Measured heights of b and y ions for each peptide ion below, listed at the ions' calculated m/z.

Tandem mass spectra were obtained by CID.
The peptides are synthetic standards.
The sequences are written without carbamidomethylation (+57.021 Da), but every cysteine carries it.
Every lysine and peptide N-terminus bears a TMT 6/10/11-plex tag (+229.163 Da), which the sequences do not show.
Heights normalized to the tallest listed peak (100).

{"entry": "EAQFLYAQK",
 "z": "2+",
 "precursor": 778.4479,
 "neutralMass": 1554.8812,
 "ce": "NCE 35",
 "peaks": [[359.2128, 43, "b1"], [376.2757, 51, "y1"], [430.2499, 38, "b2"], [504.3343, 44, "y2"], [558.3085, 80, "b3"], [575.3714, 81, "y3"], [599.3451, 2, "y8²⁺"], [705.3769, 79, "b4"], [738.4348, 100, "y4"], [818.4610, 81, "b5"], [851.5188, 60, "y5"], [981.5243, 61, "b6"], [998.5872, 55, "y6"], [1052.5614, 33, "b7"], [1126.6458, 22, "y7"], [1180.6200, 24, "b8"], [1197.6830, 41, "y8"]]}

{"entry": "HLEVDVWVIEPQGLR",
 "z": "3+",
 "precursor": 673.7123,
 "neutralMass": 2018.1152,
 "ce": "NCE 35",
 "peaks": [[285.6715, 3, "y5²⁺"], [288.2030, 1, "y2"], [345.2245, 3, "y3"], [406.7349, 2, "y7²⁺"], [412.2292, 13, "b5²⁺"], [456.2691, 4, "y8²⁺"], [461.7634, 10, "b6²⁺"], [473.2831, 2, "y4"], [549.3087, 15, "y9²⁺"], [554.8030, 40, "b7²⁺"], [570.3358, 61, "y5"], [598.8430, 2, "y10²⁺"], [604.3373, 72, "b8²⁺"], [609.3558, 1, "b3"], [656.3564, 5, "y11²⁺"], [660.8793, 36, "b9²⁺"], [699.3784, 40, "y6"], [708.4242, 1, "b4"], [725.4006, 100, "b10²⁺"], [773.9270, 2, "b11²⁺"], [812.4625, 58, "y7"], [823.4511, 7, "b5"], [837.9563, 3, "b12²⁺"], [911.5309, 16, "y8"], [922.5195, 23, "b6"], [1097.6102, 6, "y9"], [1108.5989, 5, "b7"], [1207.6672, 3, "b8"]]}

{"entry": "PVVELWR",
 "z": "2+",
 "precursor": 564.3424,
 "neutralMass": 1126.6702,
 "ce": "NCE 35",
 "peaks": [[175.1190, 14, "y1"], [327.2230, 8, "b1"], [361.1983, 5, "y2"], [426.2914, 19, "b2"], [474.2823, 63, "y3"], [525.3598, 24, "b3"], [603.3250, 8, "y4"], [654.4024, 100, "b4"], [702.3933, 17, "y5"], [767.4865, 86, "b5"], [801.4617, 11, "y6"], [953.5658, 25, "b6"]]}

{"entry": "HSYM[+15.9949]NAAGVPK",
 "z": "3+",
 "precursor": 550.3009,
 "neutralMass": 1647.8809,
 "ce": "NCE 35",
 "peaks": [[237.1679, 3, "y2²⁺"], [376.2757, 2, "y1"], [473.3285, 63, "y2"], [475.2236, 11, "b6²⁺"], [510.7422, 18, "b7²⁺"], [539.2529, 17, "b8²⁺"], [572.3969, 1, "y3"], [588.7871, 100, "b9²⁺"], [629.4184, 6, "y4"], [700.4555, 4, "y5"], [1176.5669, 1, "b9"]]}

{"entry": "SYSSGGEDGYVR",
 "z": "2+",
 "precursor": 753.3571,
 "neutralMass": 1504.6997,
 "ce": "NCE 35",
 "peaks": [[274.1874, 1, "y2"], [317.2022, 6, "b1"], [480.2656, 7, "b2"], [494.2722, 95, "y4"], [567.2976, 7, "b3"], [609.2991, 14, "y5"], [654.3297, 5, "b4"], [711.3511, 8, "b5"], [738.3417, 8, "y6"], [768.3726, 4, "b6"], [795.3632, 2, "y7"], [852.3846, 6, "y8"], [897.4152, 20, "b7"], [939.4166, 8, "y9"], [1012.4421, 100, "b8"], [1026.4487, 12, "y10"], [1069.4635, 11, "b9"], [1189.5120, 11, "y11"], [1232.5269, 14, "b10"], [1331.5953, 13, "b11"]]}

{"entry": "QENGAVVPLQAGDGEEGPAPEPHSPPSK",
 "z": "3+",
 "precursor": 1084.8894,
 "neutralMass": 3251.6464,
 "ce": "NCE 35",
 "peaks": [[358.2288, 5, "b1"], [376.2757, 7, "y1"], [463.3078, 2, "y2"], [487.2714, 5, "b2"], [489.7821, 10, "y7²⁺"], [560.3605, 14, "y3"], [601.3143, 4, "b3"], [602.8298, 17, "y9²⁺"], [657.4133, 91, "y4"], [658.3358, 28, "b4"], [686.8748, 8, "y11²⁺"], [715.3855, 31, "y12²⁺"], [729.3729, 13, "b5"], [744.4453, 28, "y5"], [779.9068, 4, "y13²⁺"], [828.4413, 42, "b6"], [844.4281, 2, "y14²⁺"], [872.9388, 76, "y15²⁺"], [881.5042, 4, "y6"], [927.5097, 100, "b7"], [930.4523, 6, "y16²⁺"], [958.9630, 13, "y17²⁺"], [978.5570, 33, "y7"], [994.4816, 13, "y18²⁺"], [1058.5109, 3, "y19²⁺"], [1107.5996, 1, "y8"], [1115.0529, 2, "y20²⁺"], [1137.6465, 5, "b9"], [1163.5792, 38, "y21²⁺"], [1204.6523, 19, "y9"], [1213.1135, 9, "y22²⁺"], [1255.1115, 23, "b23²⁺"], [1262.6477, 5, "y23²⁺"], [1265.7051, 9, "b10"], [1275.6895, 6, "y10"], [1298.6274, 44, "b24²⁺"], [1326.6770, 6, "y25²⁺"], [1336.7422, 8, "b11"], [1347.1538, 4, "b25²⁺"], [1372.7422, 5, "y11"], [1383.6985, 7, "y26²⁺"], [1393.7637, 6, "b12"], [1429.7637, 9, "y12"], [1439.1963, 5, "b27²⁺"], [1448.2197, 4, "y27²⁺"], [1508.7906, 48, "b13"], [1558.8063, 1, "y13"], [1565.8121, 2, "b14"], [1687.8489, 2, "y14"], [1694.8547, 8, "b15"], [1744.8704, 5, "y15"], [1823.8973, 13, "b16"], [1880.9187, 4, "b17"], [1916.9187, 1, "y17"], [1987.9558, 2, "y18"]]}

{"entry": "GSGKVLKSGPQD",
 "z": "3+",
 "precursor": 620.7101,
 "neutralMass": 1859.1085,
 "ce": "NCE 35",
 "peaks": [[287.1917, 7, "b1"], [359.1561, 14, "y3"], [374.2237, 7, "b2"], [394.7552, 36, "b4²⁺"], [416.1776, 7, "y4"], [430.7374, 57, "y6²⁺"], [444.2894, 79, "b5²⁺"], [487.2794, 29, "y7²⁺"], [500.8314, 50, "b6²⁺"], [503.2096, 21, "y5"], [679.4603, 71, "b7²⁺"], [715.4426, 7, "y9²⁺"], [722.9764, 43, "b8²⁺"], [743.9533, 50, "y10²⁺"], [751.4871, 100, "b9²⁺"], [787.4693, 64, "y11²⁺"], [788.5031, 50, "b4"], [860.4675, 64, "y6"], [887.5715, 14, "b5"], [973.5516, 21, "y7"], [1000.6555, 7, "b6"]]}

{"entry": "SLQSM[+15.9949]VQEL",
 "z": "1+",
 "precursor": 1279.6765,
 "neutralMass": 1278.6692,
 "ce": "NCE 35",
 "peaks": [[430.2863, 7, "b2"], [558.3448, 32, "b3"], [645.3769, 27, "b4"], [792.4123, 30, "b5"], [850.3975, 2, "y7"], [891.4807, 49, "b6"], [963.4816, 2, "y8"], [1019.5393, 50, "b7"], [1148.5819, 100, "b8"]]}